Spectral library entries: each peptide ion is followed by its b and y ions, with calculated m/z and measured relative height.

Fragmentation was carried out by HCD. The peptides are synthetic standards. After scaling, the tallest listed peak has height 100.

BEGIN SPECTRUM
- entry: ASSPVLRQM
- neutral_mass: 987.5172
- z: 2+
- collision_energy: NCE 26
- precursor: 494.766
     Ion m/z       I(rel)   Annotation
     839.473          3.9          b8+
     830.455         18.9          y7+
     743.423         60.0          y6+
     711.415          3.3          b7+
     646.370         18.2          y5+
     547.302         26.8          y4+
     442.230          2.3          b5+
     434.218         15.5          y3+
     415.731         52.0         y7++
     372.215        100.0         y6++
     343.161          1.5          b4+
     323.689          2.1         y5++
     278.117          1.6          y2+
     246.108          1.5          b3+
     159.076          6.6          b2+
     150.058         10.9          y1+
END SPECTRUM

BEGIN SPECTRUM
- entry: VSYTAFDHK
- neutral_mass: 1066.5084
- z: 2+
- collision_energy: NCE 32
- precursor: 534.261
     Ion m/z       I(rel)   Annotation
     968.447         73.8          y8+
     921.410          1.6          b8+
     881.415         74.1          y7+
     784.351          0.4          b7+
     718.352        100.0          y6+
     617.304         69.4          y5+
     546.267         31.5          y4+
     522.256          1.2          b5+
     484.727         33.9         y8++
     461.209          0.6         b8++
     451.219          4.2          b4+
     441.211         33.7         y7++
     399.199         19.4          y3+
     359.680          8.2         y6++
     350.171          2.8          b3+
     309.156          1.3         y5++
     284.172         80.2          y2+
     187.108         54.8          b2+
     147.113          8.3          y1+
END SPECTRUM

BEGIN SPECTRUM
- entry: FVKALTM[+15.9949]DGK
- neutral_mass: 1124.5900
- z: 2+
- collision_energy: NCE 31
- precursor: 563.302
     Ion m/z       I(rel)   Annotation
     879.460         64.6          y8+
     751.365         79.6          y7+
     680.328         29.1          y6+
     567.244         24.8          y5+
     490.250         11.3         b9++
     489.768         17.0         y9++
     461.739          5.2         b8++
     446.276         14.7          b4+
     440.234        100.0         y8++
     375.239          5.1          b3+
     319.161          5.9          y3+
     247.144         24.1          b2+
     204.134         34.0          y2+
     147.113         25.5          y1+
END SPECTRUM

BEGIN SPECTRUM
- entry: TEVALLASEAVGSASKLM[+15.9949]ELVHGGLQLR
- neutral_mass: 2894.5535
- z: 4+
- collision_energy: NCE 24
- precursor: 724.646
     Ion m/z       I(rel)   Annotation
    1135.102          1.0        y22++
    1099.583          1.5        y21++
    1056.068          0.6        y20++
     991.546          1.0        y19++
     956.028          1.3        y18++
     932.176          1.5       y27+++
     914.483          0.4          b9+
     906.493          4.3        y17++
     889.162         69.1       y26+++
     877.983          0.9        y16++
     856.139         55.7       y25+++
     834.467          0.6        y15++
     832.460         37.2       y24+++
     798.948          1.0        y14++
     794.765         63.7       y23+++
     785.440          1.4          b8+
     780.448          2.8          y7+
     757.070         75.7       y22+++
     755.432          1.0        y13++
     751.731          1.1       b22+++
     733.391         34.2       y21+++
     704.381          8.8       y20+++
     698.408          5.3          b7+
     691.385          0.8        y12++
     661.367          4.4       y19+++
     643.389          2.0          y6+
     637.688          2.2       y18+++
     634.843          0.5        y11++
     627.371         13.2          b6+
     604.665          2.7       y17+++
     585.658          1.1       y16+++
     556.647          0.4       y15+++
     514.287         19.4          b5+
     496.804          0.7         y9++
     401.203         24.2          b4+
     390.727          2.9         y7++
     330.166         38.9          b3+
     288.203          0.4          y2+
     231.098        100.0          b2+
     175.119          0.5          y1+
END SPECTRUM

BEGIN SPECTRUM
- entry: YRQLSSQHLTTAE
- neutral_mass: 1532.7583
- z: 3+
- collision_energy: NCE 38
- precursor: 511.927
     Ion m/z       I(rel)   Annotation
    1113.580          1.6          b9+
    1000.496         16.2          b8+
     863.437         73.5          b7+
     735.378          6.3          b6+
     693.860          1.8        b12++
     658.341          4.3        b11++
     648.346          5.5          b5+
     607.817          9.0        b10++
     561.314          7.4          b4+
     557.294         27.8         b9++
     500.752         89.6         b8++
     448.230          9.6          b3+
     432.222          2.2         b7++
     368.193          0.7         b6++
     324.677          2.7         b5++
     320.172          4.5          b2+
     281.161          0.8         b4++
     224.619          0.9         b3++
     219.098         14.7          y2+
     148.060        100.0          y1+
END SPECTRUM

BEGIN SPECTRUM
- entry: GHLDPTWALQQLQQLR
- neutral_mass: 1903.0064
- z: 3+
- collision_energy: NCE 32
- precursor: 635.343
     Ion m/z       I(rel)   Annotation
    1247.617          6.1         b11+
    1119.558          8.7         b10+
    1097.643          7.2          y9+
    1026.605         26.1          y8+
     991.500         30.6          b9+
     913.521         74.3          y7+
     878.416         88.5          b8+
     807.378         42.5          b7+
     785.463        100.0          y6+
     657.404         81.8          y5+
     624.312          4.5        b11++
     621.299         38.9          b6+
     560.283          4.8        b10++
     544.320         77.2          y4+
     520.251          3.9          b5+
     513.806          5.4         y8++
     496.253          9.2         b9++
     439.711         41.2         b8++
     423.199         27.2          b4+
     416.262         32.9          y3+
     404.193         21.4         b7++
     308.172         16.9          b3+
     288.203         33.1          y2+
     195.088         19.4          b2+
     175.119         61.0          y1+
END SPECTRUM

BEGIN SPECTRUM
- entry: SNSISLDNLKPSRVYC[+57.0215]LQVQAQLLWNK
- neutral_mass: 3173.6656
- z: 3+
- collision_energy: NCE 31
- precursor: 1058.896
     Ion m/z       I(rel)   Annotation
    1387.245         44.8        y23++
    1364.726         13.6        b24++
    1287.187         18.3        y21++
    1251.642         13.9        b22++
    1187.613         13.4        b21++
    1152.094         10.6        b20++
    1116.109         21.8        y18++
    1099.626         23.6          y9+
    1088.065         27.8        b19++
    1052.062        100.0        y17++
    1038.531         10.8        b18++
    1000.557         12.8          y8+
     974.501         13.5        b17++
     944.468         21.9          b9+
     872.499         11.6          y7+
     831.384         11.2          b8+
     801.462          7.5          y6+
     602.314          6.6          b6+
     560.319         45.4          y4+
     447.235         70.0          y3+
     289.114         60.4          b3+
     261.156         66.5          y2+
     202.082         42.5          b2+
     147.113          8.6          y1+
END SPECTRUM